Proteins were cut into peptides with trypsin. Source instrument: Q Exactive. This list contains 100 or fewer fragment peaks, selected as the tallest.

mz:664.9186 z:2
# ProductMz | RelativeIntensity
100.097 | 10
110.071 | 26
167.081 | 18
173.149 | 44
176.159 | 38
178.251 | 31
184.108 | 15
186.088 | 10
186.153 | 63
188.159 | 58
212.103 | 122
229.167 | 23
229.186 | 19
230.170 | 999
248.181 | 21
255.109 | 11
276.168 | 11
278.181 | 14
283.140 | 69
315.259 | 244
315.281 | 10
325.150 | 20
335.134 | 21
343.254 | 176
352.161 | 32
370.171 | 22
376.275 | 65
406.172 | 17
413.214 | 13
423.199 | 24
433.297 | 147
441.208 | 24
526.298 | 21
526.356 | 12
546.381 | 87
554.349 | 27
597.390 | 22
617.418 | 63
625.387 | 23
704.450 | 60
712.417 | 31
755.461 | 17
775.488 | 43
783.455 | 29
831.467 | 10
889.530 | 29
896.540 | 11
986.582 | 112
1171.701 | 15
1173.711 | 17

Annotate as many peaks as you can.
376.275: y1
433.297: y2
546.381: y3
617.418: y4
704.450: y5
775.488: y6
889.530: y7
986.582: y8
343.254: b1
554.349: b3
625.387: b4
712.417: b5
783.455: b6
896.540: b7
315.259: a1
526.356: a3
597.390: a4
755.461: a6
283.140: internal PNA
370.171: internal PNAS
441.208: internal PNASA
230.170: tag ion

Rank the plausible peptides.
(+229.16)-LPNASALGK(+229.16), 99%

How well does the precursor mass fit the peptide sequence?
By calculation the m/z is 664.9187, which means an error of -0.2 ppm.